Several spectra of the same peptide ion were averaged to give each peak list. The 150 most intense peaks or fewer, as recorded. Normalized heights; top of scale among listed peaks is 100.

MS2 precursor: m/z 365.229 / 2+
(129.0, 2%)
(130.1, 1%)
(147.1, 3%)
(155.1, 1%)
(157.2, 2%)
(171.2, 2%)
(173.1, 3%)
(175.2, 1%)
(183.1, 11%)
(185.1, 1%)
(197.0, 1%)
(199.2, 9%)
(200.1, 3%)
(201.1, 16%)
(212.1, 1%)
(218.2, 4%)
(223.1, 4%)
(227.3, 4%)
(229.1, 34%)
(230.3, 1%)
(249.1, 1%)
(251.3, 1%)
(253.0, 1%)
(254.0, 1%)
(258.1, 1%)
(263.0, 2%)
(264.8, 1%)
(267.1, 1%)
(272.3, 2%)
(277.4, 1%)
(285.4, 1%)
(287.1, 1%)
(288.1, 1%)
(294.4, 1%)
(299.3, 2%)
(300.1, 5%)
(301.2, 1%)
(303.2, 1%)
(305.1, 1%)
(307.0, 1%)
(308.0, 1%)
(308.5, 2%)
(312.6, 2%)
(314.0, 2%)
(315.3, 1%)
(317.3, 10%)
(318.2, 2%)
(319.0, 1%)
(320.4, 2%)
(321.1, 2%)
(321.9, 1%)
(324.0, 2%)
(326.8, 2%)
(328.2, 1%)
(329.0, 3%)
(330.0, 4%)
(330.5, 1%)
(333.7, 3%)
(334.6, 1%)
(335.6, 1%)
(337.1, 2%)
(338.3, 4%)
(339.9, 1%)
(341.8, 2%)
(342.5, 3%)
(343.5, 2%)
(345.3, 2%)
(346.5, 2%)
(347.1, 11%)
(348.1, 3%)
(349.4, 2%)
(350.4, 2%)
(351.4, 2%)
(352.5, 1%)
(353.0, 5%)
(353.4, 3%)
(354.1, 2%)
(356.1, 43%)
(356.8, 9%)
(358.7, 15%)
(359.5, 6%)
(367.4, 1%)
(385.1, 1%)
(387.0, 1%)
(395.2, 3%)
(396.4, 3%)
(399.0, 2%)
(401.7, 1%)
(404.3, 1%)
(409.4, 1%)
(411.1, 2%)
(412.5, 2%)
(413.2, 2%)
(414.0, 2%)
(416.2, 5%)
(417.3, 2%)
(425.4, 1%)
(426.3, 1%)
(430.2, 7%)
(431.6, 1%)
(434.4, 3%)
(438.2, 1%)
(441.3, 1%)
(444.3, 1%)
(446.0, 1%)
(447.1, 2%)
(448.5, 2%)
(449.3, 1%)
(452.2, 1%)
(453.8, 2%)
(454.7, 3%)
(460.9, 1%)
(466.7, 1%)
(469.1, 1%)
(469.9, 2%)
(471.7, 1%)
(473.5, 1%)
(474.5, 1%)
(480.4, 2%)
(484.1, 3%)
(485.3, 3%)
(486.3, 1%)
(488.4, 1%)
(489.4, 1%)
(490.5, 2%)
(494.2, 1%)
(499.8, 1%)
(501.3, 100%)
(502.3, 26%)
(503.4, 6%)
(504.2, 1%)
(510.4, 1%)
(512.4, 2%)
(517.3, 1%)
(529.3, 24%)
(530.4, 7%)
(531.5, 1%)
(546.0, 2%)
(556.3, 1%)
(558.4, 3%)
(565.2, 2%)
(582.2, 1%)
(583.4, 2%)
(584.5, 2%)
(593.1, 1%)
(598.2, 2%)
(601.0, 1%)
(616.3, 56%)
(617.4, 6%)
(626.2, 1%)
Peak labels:
| m/z | ion |
|---|---|
| 147.1 | y1 +K |
| 218.2 | y2 +A |
| 317.3 | y3 +V |
| 430.2 | y4 +L |
| 501.3 | y5 +A |
| 616.3 | y6 +D |
| 229.1 | b2 +ID |
| 583.4 | b6 |
| 395.2 | b4-H2O |
| 201.1 | a2 or y2-NH3 |
| 356.1 | p-H2O(2+) |
| 502.3 | y5 iso1 |
| 617.4 | y6 iso1 |
Candidate peptides:
1. IDALVAK - 99%
Cleavages seen: 6 of 6

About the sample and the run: Taxon: Schizosaccharomyces pombe. Acquired with CID fragmentation. Fragment masses are of low resolution, good to about 0.5 m/z.